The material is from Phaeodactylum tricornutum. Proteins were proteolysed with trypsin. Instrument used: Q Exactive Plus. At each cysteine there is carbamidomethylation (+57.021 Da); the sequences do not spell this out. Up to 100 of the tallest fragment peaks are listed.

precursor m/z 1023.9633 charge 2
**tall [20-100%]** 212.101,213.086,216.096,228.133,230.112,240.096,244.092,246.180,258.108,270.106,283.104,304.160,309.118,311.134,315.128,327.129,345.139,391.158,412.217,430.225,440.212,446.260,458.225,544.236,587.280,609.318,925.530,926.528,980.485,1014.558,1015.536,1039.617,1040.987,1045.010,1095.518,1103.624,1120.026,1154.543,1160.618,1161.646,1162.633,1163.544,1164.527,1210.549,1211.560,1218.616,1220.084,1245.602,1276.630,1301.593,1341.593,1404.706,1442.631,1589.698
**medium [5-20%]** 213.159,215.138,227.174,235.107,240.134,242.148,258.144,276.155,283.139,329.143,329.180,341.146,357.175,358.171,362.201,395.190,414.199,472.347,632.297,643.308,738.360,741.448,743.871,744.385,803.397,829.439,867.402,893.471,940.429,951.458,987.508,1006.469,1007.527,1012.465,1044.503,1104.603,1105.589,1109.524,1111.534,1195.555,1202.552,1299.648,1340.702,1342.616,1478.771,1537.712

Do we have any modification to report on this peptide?
No.

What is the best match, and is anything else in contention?
ETNIFTMDDIEEYGIEK, 99%

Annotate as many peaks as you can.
[(276.155, "y(2)+"), (446.260, "y(4)+"), (609.318, "y(5)+"), (738.360, "y(6)+"), (867.402, "y(7)+"), (980.485, "y(8)+"), (1095.518, "y(9)+"), (1210.549, "y(10)+"), (1341.593, "y(11)+"), (1442.631, "y(12)+"), (1589.698, "y(13)+"), (345.139, "b(3)+"), (458.225, "b(4)+"), (258.144, "y(2)-H2O+"), (213.086, "b(2)-H2O+"), (327.129, "b(3)-H2O+"), (440.212, "b(4)-H2O+"), (587.280, "b(5)-H2O+"), (430.225, "a(4)+"), (329.180, "int. TNI"), (1211.560, "y(10)+ iso1")]

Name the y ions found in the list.
y2, y4, y5, y6, y7, y8, y9, y10, y11, y12 and y13.